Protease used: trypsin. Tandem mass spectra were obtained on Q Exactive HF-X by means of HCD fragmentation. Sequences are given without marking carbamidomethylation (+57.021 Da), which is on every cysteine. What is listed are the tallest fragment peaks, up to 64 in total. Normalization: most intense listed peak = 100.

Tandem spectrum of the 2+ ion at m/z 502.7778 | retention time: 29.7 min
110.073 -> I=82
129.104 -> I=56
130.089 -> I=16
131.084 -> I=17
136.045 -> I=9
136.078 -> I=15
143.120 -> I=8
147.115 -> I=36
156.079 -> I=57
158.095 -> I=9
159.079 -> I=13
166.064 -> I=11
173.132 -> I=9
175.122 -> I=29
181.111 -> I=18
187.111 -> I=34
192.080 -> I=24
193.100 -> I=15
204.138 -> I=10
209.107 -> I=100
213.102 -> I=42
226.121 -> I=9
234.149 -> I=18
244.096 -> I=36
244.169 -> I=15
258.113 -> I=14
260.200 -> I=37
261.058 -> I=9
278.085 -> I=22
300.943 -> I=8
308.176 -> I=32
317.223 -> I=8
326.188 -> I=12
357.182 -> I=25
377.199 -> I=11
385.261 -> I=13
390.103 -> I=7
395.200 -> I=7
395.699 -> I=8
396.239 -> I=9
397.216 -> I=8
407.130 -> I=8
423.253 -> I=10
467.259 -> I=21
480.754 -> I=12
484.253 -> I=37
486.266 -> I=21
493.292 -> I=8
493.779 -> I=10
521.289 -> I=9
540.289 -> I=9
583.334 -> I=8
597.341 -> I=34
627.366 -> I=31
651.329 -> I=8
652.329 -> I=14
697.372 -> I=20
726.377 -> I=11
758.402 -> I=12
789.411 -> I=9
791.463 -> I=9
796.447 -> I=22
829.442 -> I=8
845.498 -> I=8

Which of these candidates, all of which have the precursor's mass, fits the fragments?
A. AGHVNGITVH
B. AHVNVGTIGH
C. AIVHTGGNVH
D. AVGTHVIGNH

Result: B, AHVNVGTIGH.

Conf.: very high, 99%
Peaks accounted for: 110.073 is Imm-H, 156.079 is y1, 181.111 is a2, 209.107 is b2, 213.102 is y2, 308.176 is b3, 326.188 is y3, 467.259 is y9^2, 484.253 is y5, 493.292 is a5, 521.289 is b5, 583.334 is y6, 697.372 is y7, 796.447 is y8